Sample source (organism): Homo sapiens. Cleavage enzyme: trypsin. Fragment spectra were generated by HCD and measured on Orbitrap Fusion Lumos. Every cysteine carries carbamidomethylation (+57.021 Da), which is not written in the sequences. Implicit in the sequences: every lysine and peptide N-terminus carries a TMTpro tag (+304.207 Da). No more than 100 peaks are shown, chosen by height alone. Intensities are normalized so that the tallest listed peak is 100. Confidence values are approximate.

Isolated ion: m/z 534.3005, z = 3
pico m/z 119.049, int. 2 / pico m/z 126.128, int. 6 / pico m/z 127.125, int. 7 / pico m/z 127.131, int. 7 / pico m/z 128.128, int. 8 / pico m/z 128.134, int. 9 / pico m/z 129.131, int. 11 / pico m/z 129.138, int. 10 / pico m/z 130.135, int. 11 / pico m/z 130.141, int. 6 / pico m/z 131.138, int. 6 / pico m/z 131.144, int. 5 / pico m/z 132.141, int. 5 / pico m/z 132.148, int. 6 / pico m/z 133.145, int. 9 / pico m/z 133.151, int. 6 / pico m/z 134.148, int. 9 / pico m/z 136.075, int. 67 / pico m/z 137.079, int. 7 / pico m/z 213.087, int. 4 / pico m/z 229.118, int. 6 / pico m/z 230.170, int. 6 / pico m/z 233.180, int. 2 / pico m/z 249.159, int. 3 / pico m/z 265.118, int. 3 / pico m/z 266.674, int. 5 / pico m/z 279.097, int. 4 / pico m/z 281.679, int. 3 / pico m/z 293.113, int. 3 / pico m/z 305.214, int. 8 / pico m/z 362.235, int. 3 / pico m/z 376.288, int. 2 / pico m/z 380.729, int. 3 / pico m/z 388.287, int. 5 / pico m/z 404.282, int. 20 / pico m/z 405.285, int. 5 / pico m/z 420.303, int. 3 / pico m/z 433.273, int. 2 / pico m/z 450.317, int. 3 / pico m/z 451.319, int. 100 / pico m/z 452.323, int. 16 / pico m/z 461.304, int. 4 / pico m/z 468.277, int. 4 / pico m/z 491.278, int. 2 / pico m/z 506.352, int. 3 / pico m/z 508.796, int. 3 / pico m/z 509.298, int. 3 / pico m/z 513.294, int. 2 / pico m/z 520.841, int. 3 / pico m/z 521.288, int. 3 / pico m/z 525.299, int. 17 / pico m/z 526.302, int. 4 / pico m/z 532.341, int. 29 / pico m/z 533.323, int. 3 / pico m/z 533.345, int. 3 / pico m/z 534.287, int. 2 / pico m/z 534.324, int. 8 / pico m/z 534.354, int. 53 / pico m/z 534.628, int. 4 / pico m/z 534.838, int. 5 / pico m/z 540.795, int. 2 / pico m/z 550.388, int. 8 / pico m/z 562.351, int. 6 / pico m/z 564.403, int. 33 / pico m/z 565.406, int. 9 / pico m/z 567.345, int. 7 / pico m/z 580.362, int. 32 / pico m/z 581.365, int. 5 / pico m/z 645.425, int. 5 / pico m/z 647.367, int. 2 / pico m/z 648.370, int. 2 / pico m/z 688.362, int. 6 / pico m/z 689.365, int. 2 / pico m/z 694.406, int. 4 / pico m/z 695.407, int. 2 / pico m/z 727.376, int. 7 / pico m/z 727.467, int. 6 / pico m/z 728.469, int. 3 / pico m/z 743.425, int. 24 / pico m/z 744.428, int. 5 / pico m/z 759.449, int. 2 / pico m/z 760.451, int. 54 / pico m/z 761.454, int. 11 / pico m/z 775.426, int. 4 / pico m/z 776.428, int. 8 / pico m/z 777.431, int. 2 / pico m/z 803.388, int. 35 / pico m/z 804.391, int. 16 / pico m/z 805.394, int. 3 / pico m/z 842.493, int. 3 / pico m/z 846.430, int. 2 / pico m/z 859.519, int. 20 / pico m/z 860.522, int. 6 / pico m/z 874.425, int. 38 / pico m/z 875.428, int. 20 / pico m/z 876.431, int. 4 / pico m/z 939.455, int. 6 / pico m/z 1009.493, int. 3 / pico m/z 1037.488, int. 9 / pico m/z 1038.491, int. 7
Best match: GYYDAYLK
Conf.: confident
Precursor mass error: +0.2 ppm; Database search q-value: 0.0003; Organism: Homo sapiens; Precursor neutral mass: 1599.880 Da; Stretches of unproven order: none
Identified fragments: 126.128 tag reporter | 127.125 tag reporter | 127.131 tag reporter | 128.128 tag reporter | 128.134 tag reporter | 129.131 tag reporter | 129.138 tag reporter | 130.135 tag reporter | 130.141 tag reporter | 131.138 tag reporter | 131.144 tag reporter | 132.141 tag reporter | 132.148 tag reporter | 133.145 tag reporter | 133.151 tag reporter | 134.148 tag reporter | 136.075 immonium Y | 137.079 immonium Y+i | 279.097 YD internal | 305.214 intact tag | 362.235 b1 | 451.319 y1 | 452.323 y1+i | 525.299 b2 | 526.302 b2+i | 564.403 y2 | 565.406 y2+i | 688.362 b3 | 689.365 b3+i | 727.467 y3 | 728.469 y3+i | 803.388 b4 | 804.391 b4+i | 805.394 b4+2i | 846.430 a5 | 874.425 b5 | 875.428 b5+i | 876.431 b5+2i | 1009.493 a6 | 1037.488 b6 | 1038.491 b6+i